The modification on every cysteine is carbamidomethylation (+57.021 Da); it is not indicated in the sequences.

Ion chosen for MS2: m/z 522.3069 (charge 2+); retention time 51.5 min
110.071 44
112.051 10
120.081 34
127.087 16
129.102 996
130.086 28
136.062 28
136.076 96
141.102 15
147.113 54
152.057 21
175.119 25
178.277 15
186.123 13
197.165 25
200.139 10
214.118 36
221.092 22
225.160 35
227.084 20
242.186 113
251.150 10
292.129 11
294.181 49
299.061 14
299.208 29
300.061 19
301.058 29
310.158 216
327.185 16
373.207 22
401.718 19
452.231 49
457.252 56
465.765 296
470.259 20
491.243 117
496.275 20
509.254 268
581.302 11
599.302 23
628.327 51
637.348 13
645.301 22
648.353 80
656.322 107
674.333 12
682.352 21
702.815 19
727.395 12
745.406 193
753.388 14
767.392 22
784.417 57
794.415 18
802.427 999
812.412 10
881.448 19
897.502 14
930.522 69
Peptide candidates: {"LKGPK[+226.0776]FK": "good"}
Mods: biotinylation on K5; Elemental formula: C50H82N12O10S; Error: -0.5 ppm; Bond coverage: 6 of 6; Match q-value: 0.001; Neutral mass: 1042.599 Da
Labelled peaks: F immonium (120.081), y1-H2O (129.102), y1-NH3 (130.086), y1 (147.113), int(KG) (186.123), b2-NH3 (225.160), b2 (242.186), y2 (294.181), b3 (299.208), y4++ (373.207), y5++ (401.718), int(PK[+226.0776]) (452.231), y6-NH3++ (457.252), y6++ (465.765), int(GPK[+226.0776]) (509.254), int(PK[+226.0776]F) (599.302), int(KGPK[+226.0776]) (637.348), y3 (648.353), int(GPK[+226.0776]F) (656.322), y4-H2O (727.395), y4 (745.406), y5 (802.427), b6 (897.502), y6 (930.522)

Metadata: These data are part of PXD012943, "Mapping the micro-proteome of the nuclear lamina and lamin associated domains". Source organism: Mus musculus. Digest: trypsin. Recorded with HCD fragmentation (instrument: LTQ Orbitrap).